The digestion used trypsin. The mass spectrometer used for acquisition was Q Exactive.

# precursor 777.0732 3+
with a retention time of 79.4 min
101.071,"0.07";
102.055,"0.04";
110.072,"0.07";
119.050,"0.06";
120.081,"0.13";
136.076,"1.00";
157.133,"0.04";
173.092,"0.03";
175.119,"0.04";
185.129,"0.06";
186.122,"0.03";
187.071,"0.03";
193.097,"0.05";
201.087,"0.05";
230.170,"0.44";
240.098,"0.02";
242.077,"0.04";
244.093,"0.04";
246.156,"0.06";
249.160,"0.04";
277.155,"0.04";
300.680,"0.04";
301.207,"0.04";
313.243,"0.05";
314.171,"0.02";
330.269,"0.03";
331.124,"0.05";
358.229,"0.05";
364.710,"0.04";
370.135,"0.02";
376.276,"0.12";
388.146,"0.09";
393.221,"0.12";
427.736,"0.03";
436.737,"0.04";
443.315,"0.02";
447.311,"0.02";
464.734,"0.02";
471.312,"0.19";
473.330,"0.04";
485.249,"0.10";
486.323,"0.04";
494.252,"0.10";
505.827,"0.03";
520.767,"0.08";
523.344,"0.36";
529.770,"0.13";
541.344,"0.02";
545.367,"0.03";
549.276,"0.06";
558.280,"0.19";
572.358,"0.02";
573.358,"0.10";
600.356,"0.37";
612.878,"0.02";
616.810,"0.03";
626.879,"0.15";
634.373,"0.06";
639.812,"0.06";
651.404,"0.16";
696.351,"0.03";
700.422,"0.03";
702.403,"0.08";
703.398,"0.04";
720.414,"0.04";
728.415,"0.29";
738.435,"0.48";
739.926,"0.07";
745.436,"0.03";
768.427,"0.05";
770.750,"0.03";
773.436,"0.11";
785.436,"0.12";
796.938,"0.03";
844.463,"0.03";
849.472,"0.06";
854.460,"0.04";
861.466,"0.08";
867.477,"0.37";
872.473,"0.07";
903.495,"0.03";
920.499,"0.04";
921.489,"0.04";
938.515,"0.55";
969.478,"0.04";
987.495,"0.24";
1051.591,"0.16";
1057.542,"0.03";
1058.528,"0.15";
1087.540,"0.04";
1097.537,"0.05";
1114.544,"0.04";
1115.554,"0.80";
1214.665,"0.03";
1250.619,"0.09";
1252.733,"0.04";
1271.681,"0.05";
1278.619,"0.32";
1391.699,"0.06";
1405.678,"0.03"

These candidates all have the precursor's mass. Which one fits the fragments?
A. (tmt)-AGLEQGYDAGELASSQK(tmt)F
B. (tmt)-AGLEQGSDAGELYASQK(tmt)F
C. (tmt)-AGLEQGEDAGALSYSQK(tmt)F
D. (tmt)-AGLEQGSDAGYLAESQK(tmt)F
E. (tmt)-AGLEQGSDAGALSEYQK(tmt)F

D, which is (tmt)-AGLEQGSDAGYLAESQK(tmt)F. How many b and y ions match? 9 for A, 15 for B, 9 for C, 20 for D and 14 for E.

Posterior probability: 0.99
Peak annotations:
523.34: y2
651.40: y3
738.44: y4
867.48: y5
938.52: y6
1051.59: y7
1214.67: y8
1271.68: y9
301.21: b1
358.23: b2
471.31: b3
600.36: b4
728.42: b5
785.44: b6
872.47: b7
987.50: b8
1058.53: b9
1115.55: b10
1278.62: b11
1391.70: b12
634.37: y3-NH3
849.47: y5-H2O
920.50: y6-H2O
921.49: y6-NH3
854.46: b7-H2O
969.48: b8-H2O
1097.54: b10-H2O
443.32: a3
572.36: a4
700.42: a5
1250.62: a11
157.13: internal LA-CO
173.09: internal AE-CO
185.13: internal LA
187.07: internal DA
201.09: internal AE
244.09: internal DAG
249.16: internal YL-CO
277.16: internal YL
314.17: internal LAE
331.12: internal GSDA
388.15: internal QGSD
486.32: internal QK(tmt)
573.36: internal SQK(tmt)
702.40: internal ESQK(tmt)
101.07: imm. Q
102.06: imm. E
120.08: imm. F
136.08: imm. Y
230.17: cleaved tag